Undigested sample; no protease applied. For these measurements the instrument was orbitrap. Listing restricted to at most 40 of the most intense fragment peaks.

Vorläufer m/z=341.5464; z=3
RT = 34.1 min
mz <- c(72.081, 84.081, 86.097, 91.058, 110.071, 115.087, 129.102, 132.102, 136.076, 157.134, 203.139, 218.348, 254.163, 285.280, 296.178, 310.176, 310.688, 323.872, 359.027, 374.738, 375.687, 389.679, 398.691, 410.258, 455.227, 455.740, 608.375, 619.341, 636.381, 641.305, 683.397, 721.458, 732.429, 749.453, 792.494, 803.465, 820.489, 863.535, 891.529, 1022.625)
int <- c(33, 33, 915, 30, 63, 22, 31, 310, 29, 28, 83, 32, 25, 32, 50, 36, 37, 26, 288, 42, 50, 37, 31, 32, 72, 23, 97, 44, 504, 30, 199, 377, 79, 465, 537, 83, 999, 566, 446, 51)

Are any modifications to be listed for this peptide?
No modification to report.

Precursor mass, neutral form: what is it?
Mass (neutral) 1021.617 Da, computed as (m/z − 1.00728) × 3.

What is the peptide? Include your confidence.
* RVRSHLAAL: confident, 99%

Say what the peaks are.
820.489 is b7, 86.097 is immonium L/I, 863.535 is a8, 792.494 is a7, 749.453 is b6, 891.529 is b8, 721.458 is a6, 132.102 is y1, 803.465 is b7-NH3, 203.139 is y2, 732.429 is b6-NH3, 110.071 is immonium H, 1022.625 is precursor, 619.341 is b5-NH3, 310.176 is b5-NH3 2+, 72.081 is immonium V